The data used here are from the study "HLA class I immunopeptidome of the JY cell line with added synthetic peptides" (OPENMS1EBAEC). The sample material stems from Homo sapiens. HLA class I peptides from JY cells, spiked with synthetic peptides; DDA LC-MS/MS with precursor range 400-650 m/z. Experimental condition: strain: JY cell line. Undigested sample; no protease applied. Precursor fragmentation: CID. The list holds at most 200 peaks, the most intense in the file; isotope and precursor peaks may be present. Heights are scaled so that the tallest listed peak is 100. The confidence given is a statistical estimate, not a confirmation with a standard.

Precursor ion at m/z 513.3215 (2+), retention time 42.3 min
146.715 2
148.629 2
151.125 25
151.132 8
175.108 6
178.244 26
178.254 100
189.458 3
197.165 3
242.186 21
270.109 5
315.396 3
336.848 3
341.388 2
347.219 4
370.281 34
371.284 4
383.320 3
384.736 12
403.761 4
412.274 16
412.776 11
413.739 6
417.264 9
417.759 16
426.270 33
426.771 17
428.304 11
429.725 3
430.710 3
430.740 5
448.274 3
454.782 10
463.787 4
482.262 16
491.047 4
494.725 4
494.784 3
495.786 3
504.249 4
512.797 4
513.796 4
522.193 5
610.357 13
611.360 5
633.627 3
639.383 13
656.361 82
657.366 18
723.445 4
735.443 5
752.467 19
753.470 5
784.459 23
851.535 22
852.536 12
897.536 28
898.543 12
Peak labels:
  175.11 y2
  242.19 b2
  270.11 int(PGD)
  370.28 b3
  371.28 b3 13C
  417.26 b8-H2O++
  417.76 b8-NH3++
  426.27 b8++
  426.77 b8++ 13C
  454.78 b9++
  482.26 int(PGDLV)
  639.38 b6
  656.36 y7
  657.37 y7 13C
  735.44 b7-NH3
  752.47 b7
  753.47 b7 13C
  784.46 y8
  851.54 b8
  852.54 b8 13C
  897.54 y9
  898.54 y9 13C
Top hit: KLKPGDLVGV
Conf.: 0.99
Calculated mass: 1024.6281 Da
Precursor error: +0.4 ppm
Backbone bonds with an ion: 7 of 9
Protein: 26S proteasome regulatory subunit 6A (PSMC3, P17980)
Residues: 144-153
Taxon: Homo sapiens
Precursor neutral mass: 1024.628 Da